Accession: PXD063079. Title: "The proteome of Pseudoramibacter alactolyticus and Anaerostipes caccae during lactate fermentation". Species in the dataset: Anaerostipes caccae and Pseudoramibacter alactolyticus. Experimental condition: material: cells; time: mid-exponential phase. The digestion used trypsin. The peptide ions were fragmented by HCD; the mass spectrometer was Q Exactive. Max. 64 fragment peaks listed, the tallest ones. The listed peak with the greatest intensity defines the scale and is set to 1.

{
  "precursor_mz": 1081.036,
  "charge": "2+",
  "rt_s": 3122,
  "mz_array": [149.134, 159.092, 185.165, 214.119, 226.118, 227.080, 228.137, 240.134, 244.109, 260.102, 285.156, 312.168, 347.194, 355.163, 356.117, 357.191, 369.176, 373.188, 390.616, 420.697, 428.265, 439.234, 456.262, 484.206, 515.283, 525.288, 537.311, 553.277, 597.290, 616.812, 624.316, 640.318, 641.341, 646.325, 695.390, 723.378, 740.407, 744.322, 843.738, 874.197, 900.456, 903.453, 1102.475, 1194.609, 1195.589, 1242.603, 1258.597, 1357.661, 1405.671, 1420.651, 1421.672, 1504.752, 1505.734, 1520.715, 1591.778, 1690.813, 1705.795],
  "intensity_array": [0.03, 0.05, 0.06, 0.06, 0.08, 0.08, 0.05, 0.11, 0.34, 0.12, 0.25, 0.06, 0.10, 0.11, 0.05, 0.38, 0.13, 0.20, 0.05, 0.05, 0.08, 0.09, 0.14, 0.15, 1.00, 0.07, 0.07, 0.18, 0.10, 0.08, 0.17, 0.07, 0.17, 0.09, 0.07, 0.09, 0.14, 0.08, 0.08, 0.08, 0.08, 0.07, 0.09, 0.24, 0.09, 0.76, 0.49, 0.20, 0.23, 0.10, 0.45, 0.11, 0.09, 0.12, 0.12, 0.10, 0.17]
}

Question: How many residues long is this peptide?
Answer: Residues: 19.

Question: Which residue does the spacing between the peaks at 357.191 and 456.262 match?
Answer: gap=99.071; residue=valine (V); residue mass=99.068

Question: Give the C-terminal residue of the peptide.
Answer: Lysine [K].

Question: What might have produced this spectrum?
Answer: {"WGLVNAVYPQEELM[Oxidation]PAAEK": 0.98}

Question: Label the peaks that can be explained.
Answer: y3 = 347.194 | y5 = 515.283 | y11 = 1258.597 | y12 = 1421.672 | y13 = 1520.715 | y14 = 1591.778 | y15 = 1705.795 | b2 = 244.109 | b3 = 357.191 | b4 = 456.262 | b6 = 641.341 | b7 = 740.407 | y11-CH4SO = 1194.609 | y12-CH4SO = 1357.661 | b5-NH3 = 553.277 | b6-NH3 = 624.316 | b7-NH3 = 723.378 | a4 = 428.265 | int(VN) = 214.119 | int(PQ) = 226.118 | int(PAA) = 240.134 | int(VNA) = 285.156 | int(PQE) = 355.163 | int(PAAE) = 369.176 | int(PQEE) = 484.206 | int(PQEEL) = 597.290 | int(PQEELM[Oxidation]) = 744.322 | imm(W) = 159.092